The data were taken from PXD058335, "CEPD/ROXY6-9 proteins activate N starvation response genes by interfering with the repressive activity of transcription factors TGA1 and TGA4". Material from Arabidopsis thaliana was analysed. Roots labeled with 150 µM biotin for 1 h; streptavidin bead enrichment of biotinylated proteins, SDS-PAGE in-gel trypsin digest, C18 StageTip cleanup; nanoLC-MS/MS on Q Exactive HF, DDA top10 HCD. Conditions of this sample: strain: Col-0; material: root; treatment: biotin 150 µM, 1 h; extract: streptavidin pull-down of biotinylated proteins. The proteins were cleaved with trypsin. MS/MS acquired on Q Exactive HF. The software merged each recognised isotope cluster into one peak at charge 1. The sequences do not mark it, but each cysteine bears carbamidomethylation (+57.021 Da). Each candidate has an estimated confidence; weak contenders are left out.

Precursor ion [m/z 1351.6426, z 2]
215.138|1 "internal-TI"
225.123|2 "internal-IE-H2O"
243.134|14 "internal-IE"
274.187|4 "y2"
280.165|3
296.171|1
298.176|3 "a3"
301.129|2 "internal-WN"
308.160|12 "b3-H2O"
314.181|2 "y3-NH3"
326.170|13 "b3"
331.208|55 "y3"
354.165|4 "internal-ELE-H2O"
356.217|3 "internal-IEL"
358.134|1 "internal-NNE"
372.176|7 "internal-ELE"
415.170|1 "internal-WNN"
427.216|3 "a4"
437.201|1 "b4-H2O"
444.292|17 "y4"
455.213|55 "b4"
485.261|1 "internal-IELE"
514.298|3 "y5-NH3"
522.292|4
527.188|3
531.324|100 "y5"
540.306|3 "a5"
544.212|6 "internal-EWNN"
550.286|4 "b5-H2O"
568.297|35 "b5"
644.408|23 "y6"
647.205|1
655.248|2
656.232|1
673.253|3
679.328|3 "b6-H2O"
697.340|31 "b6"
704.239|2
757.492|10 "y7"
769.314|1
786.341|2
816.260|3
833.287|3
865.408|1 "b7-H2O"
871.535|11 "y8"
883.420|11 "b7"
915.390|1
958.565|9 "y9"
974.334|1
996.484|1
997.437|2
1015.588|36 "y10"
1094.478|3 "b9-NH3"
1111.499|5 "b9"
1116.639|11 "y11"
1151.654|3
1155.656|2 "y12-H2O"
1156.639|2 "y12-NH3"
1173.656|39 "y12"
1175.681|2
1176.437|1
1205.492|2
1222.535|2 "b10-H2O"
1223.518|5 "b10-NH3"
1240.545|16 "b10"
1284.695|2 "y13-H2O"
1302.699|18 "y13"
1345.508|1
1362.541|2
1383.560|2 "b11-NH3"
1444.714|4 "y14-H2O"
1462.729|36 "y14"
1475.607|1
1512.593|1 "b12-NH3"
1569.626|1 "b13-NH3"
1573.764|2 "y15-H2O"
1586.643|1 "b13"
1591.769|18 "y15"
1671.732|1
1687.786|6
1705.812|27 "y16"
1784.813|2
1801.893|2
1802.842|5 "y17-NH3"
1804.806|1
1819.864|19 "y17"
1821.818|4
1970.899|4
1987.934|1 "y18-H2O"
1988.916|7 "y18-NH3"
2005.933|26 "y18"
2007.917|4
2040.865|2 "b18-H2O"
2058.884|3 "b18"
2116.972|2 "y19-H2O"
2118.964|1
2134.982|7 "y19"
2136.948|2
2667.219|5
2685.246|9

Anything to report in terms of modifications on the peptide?
Yes, the peptide has cyclisation to pyroglutamate on the N-terminus.

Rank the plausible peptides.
{"[-17.0265]-QTIELEWNNECEGTGSNLISLGVR": 0.99}

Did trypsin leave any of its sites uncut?
It has none.

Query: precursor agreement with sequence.
The calculated value is m/z 1351.6400, and the resulting error is +2.0 ppm.

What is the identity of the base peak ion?
m/z 531.324: y5, the last 5 residues (SLGVR), charge 1+.

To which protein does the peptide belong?
Methylcrotonoyl-CoA carboxylase subunit alpha, mitochondrial (MCCA, Q42523), residues 548 to 571 (not unique: other genes encoding it, 2).